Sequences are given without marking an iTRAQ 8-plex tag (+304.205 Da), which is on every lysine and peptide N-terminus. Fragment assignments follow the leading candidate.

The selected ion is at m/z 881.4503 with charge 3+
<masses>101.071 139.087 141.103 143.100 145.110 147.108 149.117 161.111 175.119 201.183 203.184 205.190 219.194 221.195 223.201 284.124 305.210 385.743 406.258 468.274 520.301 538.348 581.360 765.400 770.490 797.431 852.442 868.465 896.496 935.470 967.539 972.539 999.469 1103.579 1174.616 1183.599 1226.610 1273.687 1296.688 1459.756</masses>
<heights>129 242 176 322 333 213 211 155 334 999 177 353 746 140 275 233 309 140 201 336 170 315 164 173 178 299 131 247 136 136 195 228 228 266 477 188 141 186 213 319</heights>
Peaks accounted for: y1 +R 175.119, y3 +KY 770.490, y3²⁺ 385.743, y5 +SD 972.539, y6 +M 1103.579, y7 +A 1174.616, y8 +V 1273.687, b1 +T 406.258, b2 +N 520.301, b5 +TGS 765.400, b6 +S 852.442, b7 +M[Oxidation] 999.469, b7-CH4SO 935.470, Q immonium 101.071, intact tag 305.210
ID: TNTGSSM[Oxidation]LEQVAMSDKYR
Confidence in the match: 99%
PTMs: oxidation on M7 | Molecular formula: C96[13C]14H184N30[15N]2O38S2 | Explained intensity: 32% | Cleavages seen: 11 of 17 | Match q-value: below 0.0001 | Species: Acanthochromis polyacanthus | Residues the ladder does not order: T3-S5, L8-Q10, S14-D15, K16-Y17

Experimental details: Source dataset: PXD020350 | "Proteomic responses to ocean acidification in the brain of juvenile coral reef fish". Organism(s): Acanthochromis polyacanthus. Sample details: material: whole brain; time: juvenile, 5 weeks old; extract: protein, tryptic peptides, SCX fractionated; mixed channels: control and elevated CO2 (short-term, long-term, inter-generational) for sensitive and tolerant parental phenotypes. Enzymatic digestion was performed using trypsin. Instrument of acquisition: Q Exactive HF.